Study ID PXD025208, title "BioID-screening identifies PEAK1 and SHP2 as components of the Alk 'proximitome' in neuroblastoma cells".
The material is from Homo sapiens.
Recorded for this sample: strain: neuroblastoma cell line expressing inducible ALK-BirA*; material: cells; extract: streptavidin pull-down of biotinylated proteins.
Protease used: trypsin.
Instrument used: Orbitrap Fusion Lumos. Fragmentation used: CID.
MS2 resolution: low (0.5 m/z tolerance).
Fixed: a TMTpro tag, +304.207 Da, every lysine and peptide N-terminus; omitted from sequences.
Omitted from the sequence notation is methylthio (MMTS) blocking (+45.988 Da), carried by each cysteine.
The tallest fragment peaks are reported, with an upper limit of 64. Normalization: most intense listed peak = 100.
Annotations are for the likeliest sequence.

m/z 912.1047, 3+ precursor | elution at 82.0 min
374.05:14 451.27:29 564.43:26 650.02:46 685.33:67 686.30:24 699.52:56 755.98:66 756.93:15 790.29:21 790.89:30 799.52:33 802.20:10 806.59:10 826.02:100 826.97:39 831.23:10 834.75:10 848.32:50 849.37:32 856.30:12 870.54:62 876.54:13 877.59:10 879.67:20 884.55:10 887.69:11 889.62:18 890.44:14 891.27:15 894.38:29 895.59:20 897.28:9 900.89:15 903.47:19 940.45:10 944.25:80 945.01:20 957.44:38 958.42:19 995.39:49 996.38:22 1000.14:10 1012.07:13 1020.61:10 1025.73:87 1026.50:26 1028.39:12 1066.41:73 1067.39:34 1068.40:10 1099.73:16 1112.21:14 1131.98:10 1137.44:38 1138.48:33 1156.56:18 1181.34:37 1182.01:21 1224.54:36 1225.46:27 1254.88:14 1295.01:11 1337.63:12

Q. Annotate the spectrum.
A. 374.05 [y3] | 650.02 [b9^2] | 685.33 [y6] | 686.30 [y6+i] | 699.52 [b10^2] | 755.98 [b11^2] | 799.52 [b12^2] | 826.02 [b13-18^2] | 834.75 [b13^2] | 848.32 [y7] | 849.37 [y7+i] | 856.30 [b5] | 870.54 [b14^2] | 889.62 [y16^2] | 944.25 [b15^2] | 957.44 [b6] | 958.42 [b6+i] | 995.39 [y8] | 996.38 [y8+i] | 1025.73 [b16^2] | 1066.41 [y9] | 1067.39 [y9+i] | 1131.98 [b18^2] | 1137.44 [y10] | 1138.48 [y10+i] | 1181.34 [b19^2] | 1224.54 [y11] | 1225.46 [y11+i] | 1254.88 [b20^2] | 1337.63 [y12]

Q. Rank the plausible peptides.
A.
  HGEEVTPEDVLSAAM(+15.99)YPDVFAH - very high

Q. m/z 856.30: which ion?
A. That's b5 at m/z 856.30, in other words the first 5 residues (HGEEV), charge 1+.